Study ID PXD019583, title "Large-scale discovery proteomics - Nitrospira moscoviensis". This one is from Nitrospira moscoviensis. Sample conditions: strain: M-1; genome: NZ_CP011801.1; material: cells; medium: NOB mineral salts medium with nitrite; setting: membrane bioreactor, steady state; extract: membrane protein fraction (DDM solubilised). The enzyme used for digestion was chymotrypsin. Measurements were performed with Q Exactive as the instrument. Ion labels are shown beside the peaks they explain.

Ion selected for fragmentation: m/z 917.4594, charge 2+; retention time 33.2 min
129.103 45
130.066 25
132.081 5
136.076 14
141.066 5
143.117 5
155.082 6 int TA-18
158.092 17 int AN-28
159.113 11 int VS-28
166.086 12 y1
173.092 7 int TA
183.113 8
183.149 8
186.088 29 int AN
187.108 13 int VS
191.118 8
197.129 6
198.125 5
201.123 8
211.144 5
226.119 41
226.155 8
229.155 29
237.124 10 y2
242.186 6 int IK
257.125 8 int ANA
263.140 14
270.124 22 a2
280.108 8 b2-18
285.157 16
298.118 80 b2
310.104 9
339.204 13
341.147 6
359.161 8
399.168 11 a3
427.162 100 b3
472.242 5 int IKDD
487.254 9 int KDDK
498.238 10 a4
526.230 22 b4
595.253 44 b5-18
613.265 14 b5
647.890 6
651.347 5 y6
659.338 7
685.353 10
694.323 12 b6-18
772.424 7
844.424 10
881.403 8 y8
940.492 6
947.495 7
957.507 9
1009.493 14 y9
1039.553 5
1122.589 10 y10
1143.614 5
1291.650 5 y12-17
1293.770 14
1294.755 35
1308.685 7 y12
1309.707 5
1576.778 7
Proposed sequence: (-17.03)-QWEVSVIKDDKTANAF
Probability correct: 0.99
Modifications: cyclisation to pyroglutamate on the N-terminus
Molecular formula: C83H124N20O27
Mass error: +5.3 ppm
Intensity explained: 54%
Bonds covered: 10 of 15
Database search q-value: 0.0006